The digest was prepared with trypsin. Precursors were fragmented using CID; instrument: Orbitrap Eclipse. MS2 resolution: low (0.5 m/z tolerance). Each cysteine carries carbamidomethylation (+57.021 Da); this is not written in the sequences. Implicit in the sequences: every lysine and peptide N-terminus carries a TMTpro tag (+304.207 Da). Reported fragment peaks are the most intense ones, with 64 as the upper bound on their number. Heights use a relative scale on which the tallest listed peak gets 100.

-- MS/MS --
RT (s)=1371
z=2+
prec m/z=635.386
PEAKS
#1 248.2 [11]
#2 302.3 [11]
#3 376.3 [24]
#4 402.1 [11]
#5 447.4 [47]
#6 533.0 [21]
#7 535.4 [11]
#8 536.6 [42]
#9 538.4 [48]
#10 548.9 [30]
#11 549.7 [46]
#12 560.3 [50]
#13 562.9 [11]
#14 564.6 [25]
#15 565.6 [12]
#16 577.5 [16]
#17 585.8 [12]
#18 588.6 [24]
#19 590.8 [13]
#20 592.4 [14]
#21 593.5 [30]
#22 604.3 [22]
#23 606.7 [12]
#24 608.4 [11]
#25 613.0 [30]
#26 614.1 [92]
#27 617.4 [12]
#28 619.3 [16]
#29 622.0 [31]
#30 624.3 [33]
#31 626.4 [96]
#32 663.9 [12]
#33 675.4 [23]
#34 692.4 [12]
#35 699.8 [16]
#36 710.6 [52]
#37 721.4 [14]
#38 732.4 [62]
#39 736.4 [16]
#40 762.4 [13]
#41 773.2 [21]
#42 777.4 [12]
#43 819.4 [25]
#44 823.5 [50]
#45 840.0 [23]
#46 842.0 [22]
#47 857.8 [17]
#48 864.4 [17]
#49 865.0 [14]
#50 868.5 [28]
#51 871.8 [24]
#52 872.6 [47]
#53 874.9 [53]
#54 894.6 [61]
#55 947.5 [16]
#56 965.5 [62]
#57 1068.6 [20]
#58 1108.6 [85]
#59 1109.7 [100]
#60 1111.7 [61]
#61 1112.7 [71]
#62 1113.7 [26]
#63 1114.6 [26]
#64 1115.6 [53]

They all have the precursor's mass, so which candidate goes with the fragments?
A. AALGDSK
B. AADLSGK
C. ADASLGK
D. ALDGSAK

A.

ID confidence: firm, 99%
Matched peaks: 376.3: b1; 447.4: b2; 538.4: y2; 560.3: b3; 617.4: b4; 626.4: precursor-H2O++; 692.4: y4-H2O; 710.6: y4; 732.4: b5; 819.4: b6; 823.5: y5; 894.6: y6